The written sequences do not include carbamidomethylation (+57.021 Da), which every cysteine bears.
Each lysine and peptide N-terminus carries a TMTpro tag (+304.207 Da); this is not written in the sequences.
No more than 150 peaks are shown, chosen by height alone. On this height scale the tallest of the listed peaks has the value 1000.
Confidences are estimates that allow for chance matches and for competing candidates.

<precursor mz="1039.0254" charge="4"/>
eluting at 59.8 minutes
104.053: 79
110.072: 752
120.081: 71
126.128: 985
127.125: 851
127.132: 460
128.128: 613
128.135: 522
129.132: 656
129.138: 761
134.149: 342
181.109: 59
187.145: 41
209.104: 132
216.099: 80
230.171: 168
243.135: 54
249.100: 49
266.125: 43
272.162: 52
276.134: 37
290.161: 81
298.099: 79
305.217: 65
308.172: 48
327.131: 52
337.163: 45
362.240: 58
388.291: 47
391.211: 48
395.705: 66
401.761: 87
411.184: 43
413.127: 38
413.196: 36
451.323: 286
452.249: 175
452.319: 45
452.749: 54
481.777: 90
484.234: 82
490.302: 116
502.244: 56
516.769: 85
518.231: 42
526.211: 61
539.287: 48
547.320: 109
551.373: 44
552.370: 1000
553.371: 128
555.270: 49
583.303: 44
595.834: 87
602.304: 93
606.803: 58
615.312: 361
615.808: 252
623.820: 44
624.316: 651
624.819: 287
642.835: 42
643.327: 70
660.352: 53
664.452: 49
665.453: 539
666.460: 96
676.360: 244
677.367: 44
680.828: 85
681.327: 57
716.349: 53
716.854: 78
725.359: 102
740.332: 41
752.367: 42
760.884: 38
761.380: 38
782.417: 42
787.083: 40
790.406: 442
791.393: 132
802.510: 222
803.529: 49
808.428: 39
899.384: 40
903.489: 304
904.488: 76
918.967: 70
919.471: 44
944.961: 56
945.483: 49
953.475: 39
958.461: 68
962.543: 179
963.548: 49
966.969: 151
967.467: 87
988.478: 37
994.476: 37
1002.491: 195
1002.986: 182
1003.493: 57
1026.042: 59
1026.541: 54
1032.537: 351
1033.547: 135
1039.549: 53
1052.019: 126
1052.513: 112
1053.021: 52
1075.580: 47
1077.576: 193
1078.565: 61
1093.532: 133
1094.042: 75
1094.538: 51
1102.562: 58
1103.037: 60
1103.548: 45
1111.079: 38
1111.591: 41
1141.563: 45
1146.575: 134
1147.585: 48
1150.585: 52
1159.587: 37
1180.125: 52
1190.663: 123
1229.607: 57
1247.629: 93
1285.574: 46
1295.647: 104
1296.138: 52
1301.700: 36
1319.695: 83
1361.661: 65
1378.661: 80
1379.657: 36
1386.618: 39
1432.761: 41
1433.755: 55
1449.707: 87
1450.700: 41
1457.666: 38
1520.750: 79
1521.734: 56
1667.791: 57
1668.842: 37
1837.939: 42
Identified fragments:
immonium M: 104.053
immonium H: 110.072
immonium F: 120.081
reporter ion: 126.128
reporter ion: 127.125
reporter ion: 127.132
reporter ion: 128.128
reporter ion: 128.135
reporter ion: 129.132
reporter ion: 129.138
reporter ion: 134.149
HA-CO internal: 181.109
HA internal: 209.104
NT internal: 216.099
LE internal: 243.135
QH internal: 266.125
AVT internal: 272.162
FQ internal: 276.134
CH internal: 298.099
whole tag: 305.217
HAV internal: 308.172
QHA internal: 337.163
b1: 362.240
y4++: 401.761
CHI internal: 411.184
DCH internal: 413.127
FQH internal: 413.196
y1: 451.323
y5++: 481.777
AFQH internal: 484.234
b3: 490.302
LDCH internal: 526.211
y6++: 539.287
b4: 547.320
y2: 552.370
y2 13C: 553.371
y7++: 595.834
y8++: 660.352
y3: 665.453
y3 13C: 666.460
b5: 676.360
b5 13C: 677.367
y10++: 782.417
b6: 790.406
y4: 802.510
b7: 903.489
b7 13C: 904.488
y13++: 918.967
y13++ 13C: 919.471
b16-NH3++: 958.461
y5: 962.543
y5 13C: 963.548
b16++: 966.969
b16++ 13C: 967.467
b17++: 1002.491
b17++ 13C: 1002.986
b17++ 13C2: 1003.493
y15++: 1026.042
y15++ 13C: 1026.541
b8: 1032.537
b8 13C: 1033.547
b18++: 1052.019
b18++ 13C: 1052.513
b18++ 13C2: 1053.021
y16++: 1075.580
y6: 1077.576
b19-H2O++: 1093.532
b19-H2O++ 13C: 1094.042
b19-H2O++ 13C2: 1094.538
b19++: 1102.562
y17++: 1111.079
b9: 1146.575
b9 13C: 1147.585
b20-NH3++: 1150.585
y7: 1190.663
b10-H2O: 1229.607
b10: 1247.629
b23++: 1295.647
b23++ 13C: 1296.138
y8-H2O: 1301.700
y8: 1319.695
b11-NH3: 1361.661
b11: 1378.661
b11 13C: 1379.657
y9: 1432.761
y9 13C: 1433.755
b12: 1449.707
b12 13C: 1450.700
b13: 1520.750
b14: 1667.791
Best candidate: GGAGENLENTMAAFQHAVTIGTDMLELDCHITK
ID confidence: very high
Modified residues: only the fixed ones
Elemental formula: C165[13C]14H288N44[15N]4O58S3
Explained intensity: 76%
From protein: Lysophospholipase D GDPD1 (Gdpd1, Q9CRY7)
Order taken from the database: G2-A3, Q15-H16, G21-D23

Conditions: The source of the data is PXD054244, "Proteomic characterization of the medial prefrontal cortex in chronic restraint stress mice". The specimen is from Mus musculus. The sample: material: medial prefrontal cortex. Enzyme used for proteolysis: trypsin. Mass spectrometer used: Orbitrap Fusion Lumos.